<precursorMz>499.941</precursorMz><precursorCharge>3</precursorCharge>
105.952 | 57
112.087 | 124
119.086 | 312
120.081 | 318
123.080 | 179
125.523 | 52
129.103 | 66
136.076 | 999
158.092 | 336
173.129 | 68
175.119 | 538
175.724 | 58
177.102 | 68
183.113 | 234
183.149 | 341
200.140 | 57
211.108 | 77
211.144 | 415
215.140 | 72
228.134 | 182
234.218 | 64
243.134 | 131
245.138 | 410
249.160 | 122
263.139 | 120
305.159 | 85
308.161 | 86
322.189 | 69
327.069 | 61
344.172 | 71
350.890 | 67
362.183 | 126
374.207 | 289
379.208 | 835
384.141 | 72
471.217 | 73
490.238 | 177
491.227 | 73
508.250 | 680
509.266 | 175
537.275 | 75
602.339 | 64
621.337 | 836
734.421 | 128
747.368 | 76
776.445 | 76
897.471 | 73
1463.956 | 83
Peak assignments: 175.119 is y1 | 322.189 is y2 | 379.208 is y3 | 508.250 is y4 | 621.337 is y5 | 734.421 is y6 | 897.471 is y7 | 228.134 is b2 | 158.092 is y1-NH3 | 305.159 is y2-NH3 | 362.183 is y3-NH3 | 490.238 is y4-H2O | 491.227 is y4-NH3 | 211.108 is b2-NH3 | 308.161 is b3-NH3 | 747.368 is b6-NH3 | 200.140 is a2 | 183.149 is int PL-CO | 211.144 is int PL | 215.140 is int LE-CO | 243.134 is int LE | 374.207 is int PLY | 112.087 is R-NH3 immonium | 120.081 is F immonium | 136.076 is Y immonium
Ranking:
1. LNPLYYILEGFR (confidence 0.90)
2. LNPIYYLIEGFR (confidence 0.10)
Modified residues: none
Share of listed intensity explained: 73%
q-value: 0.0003
Source protein: Transport permease protein (BG04_3411, A0A0B6A880)
Protein positions: 211-222
Precursor neutral mass: 1496.801 Da
Stretches of unproven order: L1-N2, P3-Y5

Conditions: The sample was taken from Priestia megaterium NBRC 15308 = ATCC 14581. Sample details: strain: NBRC 15308 (ATCC 14581). Proteins were proteolysed with trypsin. What were the spectra measured on? Q Exactive.